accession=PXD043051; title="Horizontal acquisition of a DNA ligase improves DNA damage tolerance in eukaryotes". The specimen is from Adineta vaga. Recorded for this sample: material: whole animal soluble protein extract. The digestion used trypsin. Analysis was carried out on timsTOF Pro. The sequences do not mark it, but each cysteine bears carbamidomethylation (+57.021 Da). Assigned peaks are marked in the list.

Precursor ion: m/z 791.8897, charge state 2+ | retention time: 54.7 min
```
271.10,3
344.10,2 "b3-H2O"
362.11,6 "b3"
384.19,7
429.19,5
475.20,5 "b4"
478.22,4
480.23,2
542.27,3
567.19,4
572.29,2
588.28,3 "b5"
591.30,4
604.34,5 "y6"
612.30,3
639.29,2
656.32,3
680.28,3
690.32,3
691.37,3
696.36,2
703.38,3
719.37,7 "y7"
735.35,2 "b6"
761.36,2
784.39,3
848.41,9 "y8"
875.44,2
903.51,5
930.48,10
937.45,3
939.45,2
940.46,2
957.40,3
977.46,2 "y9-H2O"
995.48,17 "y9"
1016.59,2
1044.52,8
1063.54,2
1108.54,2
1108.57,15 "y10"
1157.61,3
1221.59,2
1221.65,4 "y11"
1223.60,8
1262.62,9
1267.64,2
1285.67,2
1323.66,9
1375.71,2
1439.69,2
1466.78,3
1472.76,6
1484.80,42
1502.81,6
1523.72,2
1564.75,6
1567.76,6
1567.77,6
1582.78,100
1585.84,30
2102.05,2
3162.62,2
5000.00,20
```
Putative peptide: NSCIIFEDSVSGVR
How sure: 90%
Other candidates: none in contention
Calculated mass: 1581.7457 Da
Error: +12.1 ppm
Observed mass: 1581.765 Da
Order not fixed by the main ion series: N1-C3, S9-R14